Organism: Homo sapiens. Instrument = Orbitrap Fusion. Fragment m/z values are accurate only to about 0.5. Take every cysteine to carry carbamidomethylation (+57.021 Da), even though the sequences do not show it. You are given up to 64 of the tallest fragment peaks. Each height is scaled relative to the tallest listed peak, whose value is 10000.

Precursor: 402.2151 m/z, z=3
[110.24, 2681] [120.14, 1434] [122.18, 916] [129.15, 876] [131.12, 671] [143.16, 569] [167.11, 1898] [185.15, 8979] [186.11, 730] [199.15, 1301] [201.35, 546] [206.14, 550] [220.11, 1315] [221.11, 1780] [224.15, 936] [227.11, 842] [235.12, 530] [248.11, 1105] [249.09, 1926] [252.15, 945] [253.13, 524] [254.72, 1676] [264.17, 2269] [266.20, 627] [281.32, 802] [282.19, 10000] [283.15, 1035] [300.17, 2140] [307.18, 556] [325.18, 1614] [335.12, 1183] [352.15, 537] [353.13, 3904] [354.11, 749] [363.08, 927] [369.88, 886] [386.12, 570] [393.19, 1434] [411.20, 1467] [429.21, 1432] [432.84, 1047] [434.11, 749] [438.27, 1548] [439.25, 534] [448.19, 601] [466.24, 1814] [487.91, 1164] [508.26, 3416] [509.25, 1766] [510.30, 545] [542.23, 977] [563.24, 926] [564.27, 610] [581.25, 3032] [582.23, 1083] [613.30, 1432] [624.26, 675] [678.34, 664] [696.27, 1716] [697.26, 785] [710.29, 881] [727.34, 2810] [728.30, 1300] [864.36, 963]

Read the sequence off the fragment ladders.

Neutral mass 1203.623 Da (precursor m/z 402.2151, 3+).

y series (read from the C-terminus; start 19.018, water plus a proton):
y? 185.15: +166.13 = residues not identified by this step
y? 300.17: +115.02 = D
y? 429.21: +129.04 = E
y? 542.23: +113.02 = L/I
y? 613.30: +71.07 = A
y? 727.34: +114.04 = N
y? 864.36: +137.02 = H
Step from the last y ion to MH+: 340.27 = residues not identified by this step

These steps get as far as {340.27}HNALED{166.13}, leaving the gaps open. L = Leu or Ile.

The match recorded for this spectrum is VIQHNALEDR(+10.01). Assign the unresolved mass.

- VIQ: calculated 340.211, observed 340.27
- R(+10.01): calculated 166.109, observed 166.13
Its calculated mass is 1203.624 Da, and the precursor gives 1203.623.

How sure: very high, 99%
Labelled peaks:
  167.11 y1-H2O+
  185.15 y1+
  282.19 y2-H2O+
  300.17 y2+
  307.18 y5++
  411.20 y3-H2O+
  429.21 y3+
  432.84 y7++
  487.91 y8-H2O++
  542.23 y4+
  613.30 y5+
  710.29 y6-NH3+
  727.34 y6+
  728.30 y6+ M+1
  864.36 y7+